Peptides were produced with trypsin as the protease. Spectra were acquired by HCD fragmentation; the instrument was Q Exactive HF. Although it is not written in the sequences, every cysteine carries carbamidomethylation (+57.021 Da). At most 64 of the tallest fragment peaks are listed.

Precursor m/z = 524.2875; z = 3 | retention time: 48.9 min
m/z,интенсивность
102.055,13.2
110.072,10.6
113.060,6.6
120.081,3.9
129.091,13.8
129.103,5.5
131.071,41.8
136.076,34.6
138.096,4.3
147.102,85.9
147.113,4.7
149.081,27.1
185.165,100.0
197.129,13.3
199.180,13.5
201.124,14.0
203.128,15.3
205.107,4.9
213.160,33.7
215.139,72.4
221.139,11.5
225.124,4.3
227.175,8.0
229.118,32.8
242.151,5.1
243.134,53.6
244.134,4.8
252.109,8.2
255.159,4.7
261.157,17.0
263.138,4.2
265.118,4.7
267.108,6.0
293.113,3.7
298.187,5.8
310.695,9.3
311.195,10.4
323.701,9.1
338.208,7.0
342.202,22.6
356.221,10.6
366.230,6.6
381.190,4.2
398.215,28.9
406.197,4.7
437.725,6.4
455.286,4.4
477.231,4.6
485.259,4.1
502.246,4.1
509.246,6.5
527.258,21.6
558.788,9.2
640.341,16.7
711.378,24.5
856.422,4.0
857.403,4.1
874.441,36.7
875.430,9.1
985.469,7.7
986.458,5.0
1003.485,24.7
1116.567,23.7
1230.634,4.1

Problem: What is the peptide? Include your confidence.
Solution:
1. IVEILEYAIEHNK (prob. 99%)

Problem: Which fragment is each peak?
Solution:
- 147.11: y1
- 261.16: y2
- 398.22: y3
- 527.26: y4
- 640.34: y5
- 711.38: y6
- 874.44: y7
- 437.73: y7++
- 1003.49: y8
- 502.25: y8++
- 1116.57: y9
- 558.79: y9++
- 213.16: b2
- 342.20: b3
- 455.29: b4
- 129.10: y1-H2O
- 381.19: y3-NH3
- 509.25: y4-H2O
- 856.42: y7-H2O
- 985.47: y8-H2O
- 986.46: y8-NH3
- 185.17: a2
- 199.18: int IL-CO
- 201.12: int VE-CO
- 215.14: int EI-CO
- 225.12: int EI-H2O
- 227.18: int IL
- 229.12: int VE
- 243.13: int EI
- 252.11: int HN
- 265.12: int EY-CO
- 267.11: int EH
- 293.11: int EY
- 406.20: int LEY
- 477.23: int LEYA
- 485.26: int EILE
- 102.06: Imm-E
- 110.07: Imm-H
- 136.08: Imm-Y
- 244.13: int EI 13C